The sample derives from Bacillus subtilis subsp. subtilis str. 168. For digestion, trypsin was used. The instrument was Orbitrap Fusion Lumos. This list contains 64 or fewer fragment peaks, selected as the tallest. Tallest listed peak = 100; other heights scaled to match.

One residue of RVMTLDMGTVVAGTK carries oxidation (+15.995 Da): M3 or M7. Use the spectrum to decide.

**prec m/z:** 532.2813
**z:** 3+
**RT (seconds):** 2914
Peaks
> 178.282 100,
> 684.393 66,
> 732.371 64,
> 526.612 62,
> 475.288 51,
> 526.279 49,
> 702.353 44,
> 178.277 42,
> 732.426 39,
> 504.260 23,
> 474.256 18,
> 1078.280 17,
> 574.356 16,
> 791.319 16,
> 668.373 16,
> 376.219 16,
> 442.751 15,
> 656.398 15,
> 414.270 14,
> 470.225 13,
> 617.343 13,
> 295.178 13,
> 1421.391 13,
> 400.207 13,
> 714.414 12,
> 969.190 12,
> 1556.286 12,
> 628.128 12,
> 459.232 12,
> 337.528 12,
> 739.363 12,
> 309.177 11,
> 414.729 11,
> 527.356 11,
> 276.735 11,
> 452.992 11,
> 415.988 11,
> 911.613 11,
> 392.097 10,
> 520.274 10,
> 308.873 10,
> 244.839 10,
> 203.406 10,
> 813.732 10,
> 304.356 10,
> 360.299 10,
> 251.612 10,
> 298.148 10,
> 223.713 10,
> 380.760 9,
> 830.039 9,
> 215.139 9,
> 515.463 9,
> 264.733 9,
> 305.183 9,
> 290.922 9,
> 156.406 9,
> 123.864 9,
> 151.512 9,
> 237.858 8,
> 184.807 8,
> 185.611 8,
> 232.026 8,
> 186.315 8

The residue carrying it is M3: RVM[Oxidation]TLDMGTVVAGTK. The ion evidence from b4 at 504.260, b5 at 617.343 and b6 at 732.371 matches a modified M3 and not a modification on M7.

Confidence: 0.99
Peaks accounted for:
y3: 305.183
b5^2+: 309.177
y4: 376.219
y5: 475.288
b4: 504.260
parent-H2O^3+: 526.279
parent-H2O^3+ iso1: 526.612
y6: 574.356
b5: 617.343
b6-CH4SO: 668.373
y8-H2O: 714.414
b6: 732.371
y8: 732.426